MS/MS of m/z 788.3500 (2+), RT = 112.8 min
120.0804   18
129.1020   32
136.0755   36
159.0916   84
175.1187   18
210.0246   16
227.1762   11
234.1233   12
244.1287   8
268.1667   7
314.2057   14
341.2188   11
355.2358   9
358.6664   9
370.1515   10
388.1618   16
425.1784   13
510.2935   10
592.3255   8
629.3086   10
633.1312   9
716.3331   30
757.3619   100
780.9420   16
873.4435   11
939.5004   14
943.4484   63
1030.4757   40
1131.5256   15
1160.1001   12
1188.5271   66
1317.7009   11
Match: NSWGTSWGASGYFR
P(correct): 99%
Alternative assignments: none in contention
Modified residues: none; Elemental formula: C72H94N20O21; Theoretical neutral mass: 1574.6902 Da; Explained intensity: 64%; Bonds covered: 7 of 13; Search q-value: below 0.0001; Organism: Caenorhabditis elegans; Observed mass: 1574.685 Da
Annotation: y1 +R at 175.1187; y5 at 629.3086; y7 +GA at 757.3619; y8 +W at 943.4484; y9 +S at 1030.4757; y10 +T at 1131.5256; y11 +G at 1188.5271; b3 +NSW at 388.1618; b3-H2O at 370.1515; immonium F at 120.0804; immonium Y at 136.0755; immonium W at 159.0916

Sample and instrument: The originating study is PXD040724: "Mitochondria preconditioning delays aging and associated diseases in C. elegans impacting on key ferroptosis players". The sample under study is from Caenorhabditis elegans. Recorded for this sample: material: whole worms; extract: tryptic digest of worm lysate. Enzyme used for proteolysis: trypsin. Acquired on Q Exactive.